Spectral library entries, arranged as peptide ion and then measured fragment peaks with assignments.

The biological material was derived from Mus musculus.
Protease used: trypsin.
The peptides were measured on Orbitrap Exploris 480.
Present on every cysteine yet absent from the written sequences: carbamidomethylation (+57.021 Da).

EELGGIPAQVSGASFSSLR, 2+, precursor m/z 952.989
```text
110.07 | 0.025
120.08 | 0.025 F immonium
129.10 | 0.021
130.09 | 0.012
136.08 | 0.022
143.12 | 0.017 internal-LG-28
147.11 | 0.016
169.10 | 0.019 internal-PA
169.13 | 0.013
171.11 | 0.026 internal-LG
175.12 | 0.046 y1
200.14 | 0.023 internal-QV-28
227.05 | 0.012
227.10 | 0.019
228.13 | 0.038 internal-QV
242.15 | 0.015
244.09 | 0.016
258.11 | 0.015
259.09 | 0.046 b2
297.15 | 0.059 internal-PAQ
313.22 | 0.035
326.17 | 0.016
327.15 | 0.039
339.16 | 0.022
354.16 | 0.029 b3-18
357.17 | 0.049 internal-ELGG
372.17 | 0.020 b3
373.13 | 0.023
396.22 | 0.013 internal-PAQV
411.18 | 0.033 b4-18
424.26 | 0.016
440.23 | 0.029
458.22 | 0.030 a5
462.26 | 0.016 y4
468.21 | 0.054 b5-18
474.25 | 0.069
486.22 | 0.066 b5
497.26 | 0.016 y10-17(2+)
553.29 | 0.022
554.28 | 0.027
571.31 | 0.058 a6
581.29 | 0.013 b6-18
599.30 | 0.018 b6
690.34 | 0.013
696.36 | 0.025 b7
767.40 | 0.016 b8
824.42 | 0.054 y8
877.45 | 0.015 b9-18
911.45 | 0.161 y9
922.43 | 0.026
935.45 | 0.030
1010.52 | 0.099 y10
1120.58 | 0.021 b12-18
1121.56 | 0.017 b12-17
1138.58 | 0.056 b12
1177.55 | 0.031
1209.61 | 0.051 b13
1277.63 | 0.040
1288.64 | 0.066 y13-18
1306.66 | 0.060
1306.67 | 1.000 y13
1476.78 | 0.021 y15
1533.79 | 0.037 y16
1902.95 | 0.440
```
How sure: secure, 99%